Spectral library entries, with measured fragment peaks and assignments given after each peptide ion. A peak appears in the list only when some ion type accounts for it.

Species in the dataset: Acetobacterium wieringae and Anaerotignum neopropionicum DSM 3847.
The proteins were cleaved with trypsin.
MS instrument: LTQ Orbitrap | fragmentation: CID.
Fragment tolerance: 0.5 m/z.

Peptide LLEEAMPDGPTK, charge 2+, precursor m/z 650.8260
226.99|54 "b(2)"
402.33|72 "y(4)"
485.17|50 "b(4)"
556.12|109 "b(5)"
594.24|29 "y(11)^2+"
614.38|1000 "y(6)"
641.75|58 "precursor-H2O^2+"
659.32|25 "a(6)"
669.29|36 "b(6)-H2O"
687.14|330 "b(6)"
745.31|366 "y(7)"
816.42|207 "y(8)"
817.56|11 "y(8) isotope"
899.35|34 "b(8)"
945.37|177 "y(9)"
1074.40|340 "y(10)"
Certainty: confident